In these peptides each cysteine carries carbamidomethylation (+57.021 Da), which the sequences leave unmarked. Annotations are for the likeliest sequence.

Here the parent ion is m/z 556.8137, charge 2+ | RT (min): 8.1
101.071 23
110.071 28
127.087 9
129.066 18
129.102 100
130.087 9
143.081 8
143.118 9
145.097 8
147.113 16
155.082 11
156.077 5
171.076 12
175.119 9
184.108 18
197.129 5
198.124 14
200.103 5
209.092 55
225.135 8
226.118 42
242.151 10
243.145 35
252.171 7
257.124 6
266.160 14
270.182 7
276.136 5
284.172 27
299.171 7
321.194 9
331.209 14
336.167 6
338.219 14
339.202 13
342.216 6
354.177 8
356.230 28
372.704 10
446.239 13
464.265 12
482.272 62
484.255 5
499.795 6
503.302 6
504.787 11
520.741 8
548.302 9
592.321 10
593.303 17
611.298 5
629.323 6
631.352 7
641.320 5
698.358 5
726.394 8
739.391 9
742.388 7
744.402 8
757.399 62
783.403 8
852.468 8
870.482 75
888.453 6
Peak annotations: 147.11 -> y1 +K; 284.17 -> y2 +H; 482.27 -> y4 +PT; 757.40 -> y6 +FQ; 870.48 -> y7 +L; 499.80 -> y8 2+ +K; 243.15 -> b2 +NK; 356.23 -> b3 +L; 503.30 -> b4 +F; 631.35 -> b5 +Q; 129.10 -> y1-H2O; 130.09 -> y1-NH3; 266.16 -> y2-H2O; 464.27 -> y4-H2O; 592.32 -> y5-H2O; 593.30 -> y5-NH3; 739.39 -> y6-H2O; 852.47 -> y7-H2O; 225.14 -> b2-H2O; 226.12 -> b2-NH3; 338.22 -> b3-H2O; 339.20 -> b3-NH3; 548.30 -> prec-NH3 2+; 276.14 -> int(FQ); 336.17 -> int(PTH); 101.07 -> imm(Q); 110.07 -> imm(H)
Sequence: NKLFQPTHK
Estimated probability: 0.99
PTMs: none
Elemental formula: C51H81N15O13
Calculated mass: 1111.6138 Da
Mass error: -0.9 ppm
Matched intensity: 64%
Cleavages seen: 7 of 8
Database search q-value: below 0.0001
Precursor neutral mass: 1111.613 Da

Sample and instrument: Enzyme used for proteolysis: trypsin. Instrument for these spectra: Orbitrap Exploris 480.